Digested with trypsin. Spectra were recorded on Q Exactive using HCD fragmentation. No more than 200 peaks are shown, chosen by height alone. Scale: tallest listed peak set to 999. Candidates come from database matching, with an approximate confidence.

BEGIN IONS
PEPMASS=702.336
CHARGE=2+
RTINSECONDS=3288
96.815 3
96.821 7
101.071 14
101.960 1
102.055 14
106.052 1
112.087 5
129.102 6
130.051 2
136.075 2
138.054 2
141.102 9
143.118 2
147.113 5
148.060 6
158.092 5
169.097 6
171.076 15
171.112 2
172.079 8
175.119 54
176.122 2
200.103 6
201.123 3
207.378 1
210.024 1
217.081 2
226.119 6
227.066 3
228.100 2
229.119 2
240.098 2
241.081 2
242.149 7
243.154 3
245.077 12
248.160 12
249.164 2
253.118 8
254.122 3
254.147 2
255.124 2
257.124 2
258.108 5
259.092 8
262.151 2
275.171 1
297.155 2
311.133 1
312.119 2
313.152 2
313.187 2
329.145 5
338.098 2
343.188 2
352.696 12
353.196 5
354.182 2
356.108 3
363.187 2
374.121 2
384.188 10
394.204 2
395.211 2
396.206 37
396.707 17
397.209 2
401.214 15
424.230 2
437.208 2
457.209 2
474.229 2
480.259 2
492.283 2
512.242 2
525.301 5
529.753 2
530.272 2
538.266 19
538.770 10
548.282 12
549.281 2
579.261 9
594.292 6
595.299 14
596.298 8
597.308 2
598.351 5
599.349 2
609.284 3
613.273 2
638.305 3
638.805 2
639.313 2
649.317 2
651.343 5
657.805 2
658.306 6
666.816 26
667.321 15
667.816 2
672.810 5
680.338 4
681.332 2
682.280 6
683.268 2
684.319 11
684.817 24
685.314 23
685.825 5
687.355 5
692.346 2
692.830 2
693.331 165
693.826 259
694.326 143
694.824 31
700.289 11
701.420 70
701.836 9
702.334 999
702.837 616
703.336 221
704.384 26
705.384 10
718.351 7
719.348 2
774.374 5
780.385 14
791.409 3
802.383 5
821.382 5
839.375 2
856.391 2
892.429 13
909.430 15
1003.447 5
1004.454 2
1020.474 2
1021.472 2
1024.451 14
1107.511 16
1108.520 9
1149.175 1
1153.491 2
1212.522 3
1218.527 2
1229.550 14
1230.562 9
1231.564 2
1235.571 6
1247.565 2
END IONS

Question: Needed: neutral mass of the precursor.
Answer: Neutral mass: 1402.657 Da; formula: (m/z − 1.00728) × 2.

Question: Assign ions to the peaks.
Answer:
- 175.119: y1
- 401.214: y3
- 548.282: y4
- 704.384: y5
- 352.696: y5^2
- 538.266: y8^2
- 638.305: y10^2
- 200.103: b2
- 329.145: b3
- 700.289: b6
- 856.391: b7
- 1229.550: b10
- 158.092: y1-17
- 384.188: y3-17
- 530.272: y4-18
- 687.355: y5-17
- 802.383: y6-17
- 529.753: y8-17^2
- 311.133: b3-18
- 312.119: b3-17
- 682.280: b6-18
- 683.268: b6-17
- 1212.522: b10-17
- 101.071: a1
- 693.331: precursor-18^2
- 693.826: precursor-17^2
- 702.334: precursor^2
- 240.098: internal-EQ-18
- 257.124: internal-QQ
- 258.108: internal-EQ
- 102.055: E immonium
- 112.087: R-17 immonium
- 176.122: y1 iso1
- 353.196: y5^2 iso1
- 538.770: y8^2 iso1
- 549.281: y4 iso1
- 638.805: y10^2 iso1
- 694.326: precursor-17^2 iso1
- 694.824: precursor-17^2 iso2
- 702.837: precursor^2 iso1
- 703.336: precursor^2 iso2
- 705.384: y5 iso1
- 1230.562: b10 iso1
- 1231.564: b10 iso2

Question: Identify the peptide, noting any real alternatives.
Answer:
* QAEQQDRFPER (prob. 99%)

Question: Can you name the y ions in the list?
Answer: y1, y3, y4, y5, y8 and y10.

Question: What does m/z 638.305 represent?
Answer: m/z 638.305 is labelled y10^2, which refers to the last 10 residues (AEQQDRFPER), charge 2+.

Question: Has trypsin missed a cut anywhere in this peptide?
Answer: Yes, 1; the enzyme did not cut after R7.

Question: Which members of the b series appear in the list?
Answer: b2, b3, b6, b7 and b10.